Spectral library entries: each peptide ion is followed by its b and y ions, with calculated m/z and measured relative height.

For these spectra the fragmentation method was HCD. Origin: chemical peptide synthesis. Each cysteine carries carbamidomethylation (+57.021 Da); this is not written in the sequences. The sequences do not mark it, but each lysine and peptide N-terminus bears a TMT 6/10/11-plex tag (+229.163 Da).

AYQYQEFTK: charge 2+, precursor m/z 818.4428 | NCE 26
(301.207,999) b1
(376.276,649) y1
(464.271,759) b2
(477.323,539) y2
(592.329,949) b3
(624.392,929) y3
(753.434,539) y4
(755.393,569) b4
(881.493,539) y5
(883.451,400) b5
(1012.494,759) b6
(1044.556,909) y6
(1159.562,390) b7
(1172.615,529) y7
(1260.610,440) b8
(1335.678,759) y8

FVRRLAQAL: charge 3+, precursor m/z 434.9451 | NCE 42
(132.102,632) y1
(203.139,149) y2
(316.708,115) b3^2+
(377.239,287) b1
(394.758,161) b4^2+
(451.300,92) b5^2+
(476.307,207) b2
(486.819,999) b6^2+
(550.848,184) b7^2+
(586.367,23) b8^2+
(632.408,69) b3
(671.420,34) y6

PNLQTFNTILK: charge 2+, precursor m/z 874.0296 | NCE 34
(327.223,20) b1
(376.276,999) y1
(441.266,350) b2
(489.360,609) y2
(554.350,390) b3
(602.444,180) y3
(682.409,420) b4
(703.492,160) y4
(783.456,240) b5
(817.534,200) y5
(930.525,130) b6
(964.603,140) y6
(1044.568,130) b7
(1065.651,210) y7
(1145.615,130) b8
(1193.709,120) y8
(1258.699,130) b9
(1306.793,50) y9
(1371.783,100) b10
(1420.836,20) y10

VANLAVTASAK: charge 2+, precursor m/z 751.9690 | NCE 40
(329.239,999) b1
(376.276,589) y1
(400.276,569) b2
(447.313,270) y2
(514.319,819) b3
(534.345,320) y3
(605.382,200) y4
(627.403,410) b4
(698.440,490) b5
(706.430,310) y5
(797.508,170) b6
(805.498,140) y6
(876.535,140) y7
(898.556,80) b7
(969.593,30) b8
(989.619,30) y8
(1056.625,30) b9
(1103.662,30) y9
(1174.699,40) y10

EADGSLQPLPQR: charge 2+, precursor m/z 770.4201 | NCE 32
(175.119,280) y1
(303.178,20) y2
(359.213,400) b1
(400.230,330) y3
(430.250,150) b2
(513.314,20) y4
(545.277,999) b3
(602.298,70) b4
(610.367,370) y5
(689.330,230) b5
(738.426,230) y6
(802.414,260) b6
(851.510,80) y7
(930.473,779) b7
(938.542,50) y8
(995.563,919) y9
(1027.526,60) b8
(1110.590,160) y10
(1140.610,360) b9
(1181.627,310) y11
(1365.721,100) b11

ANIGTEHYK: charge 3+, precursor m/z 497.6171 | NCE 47
(301.207,330) b1
(338.703,70) y3^2+
(376.276,829) y1
(415.250,999) b2
(528.334,190) b3
(539.339,789) y2
(585.356,430) b4
(676.398,100) y3
(686.403,190) b5
(815.446,130) b6
(963.510,20) y6

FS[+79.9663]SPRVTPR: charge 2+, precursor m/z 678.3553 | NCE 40
(175.119,999) y1
(272.172,969) y2
(363.224,90) y6^2+
(373.219,240) y3
(377.239,839) b1
(406.741,180) y7^2+
(472.288,330) y4

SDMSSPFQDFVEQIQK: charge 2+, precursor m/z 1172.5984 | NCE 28
(317.202,160) b1
(376.276,669) y1
(432.229,859) b2
(504.334,759) y2
(563.270,320) b3
(617.418,370) y3
(650.302,430) b4
(737.334,999) b5
(745.477,430) y4
(804.435,130) y11^2+
(874.520,529) y5
(973.588,230) y6
(981.455,170) b7
(1109.513,140) b8
(1120.656,859) y7
(1224.540,809) b9
(1235.683,240) y8
(1371.609,150) b10
(1470.677,310) b11
(1599.720,120) b12
(1607.863,360) y11
(1694.895,140) y12
(1912.968,120) y14